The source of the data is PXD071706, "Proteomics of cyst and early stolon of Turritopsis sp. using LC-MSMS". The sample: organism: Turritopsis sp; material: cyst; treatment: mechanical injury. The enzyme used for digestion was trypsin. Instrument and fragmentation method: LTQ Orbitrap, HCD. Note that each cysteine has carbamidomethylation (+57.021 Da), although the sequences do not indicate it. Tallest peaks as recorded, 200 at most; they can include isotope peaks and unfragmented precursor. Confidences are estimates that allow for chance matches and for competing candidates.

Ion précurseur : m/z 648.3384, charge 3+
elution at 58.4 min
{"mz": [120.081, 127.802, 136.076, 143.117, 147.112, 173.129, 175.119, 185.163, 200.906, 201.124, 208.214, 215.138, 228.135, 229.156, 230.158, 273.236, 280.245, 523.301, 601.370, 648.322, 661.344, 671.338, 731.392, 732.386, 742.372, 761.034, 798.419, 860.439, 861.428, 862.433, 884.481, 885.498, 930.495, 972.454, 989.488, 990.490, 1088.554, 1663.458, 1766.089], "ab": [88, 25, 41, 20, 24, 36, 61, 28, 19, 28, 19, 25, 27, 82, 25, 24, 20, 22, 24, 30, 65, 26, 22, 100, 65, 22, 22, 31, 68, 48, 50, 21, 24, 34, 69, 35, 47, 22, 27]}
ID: ISGADINAIVQEAGMQAVR, 0.99
Elemental formula: C81H139N25O28S | Calculated mass: 1941.9942 Da | Error: -0.4 ppm | Explained intensity: 48% | Measured neutral mass: 1941.993 Da
Identified fragments:
173.129,a2
175.119,y1
201.124,b2
228.135,internal IN
661.344,y6
671.338,b7
732.386,y7
742.372,b8
861.428,y8
862.433,y8 iso1
972.454,y9-NH3
989.488,y9
990.490,y9 iso1
1088.554,y10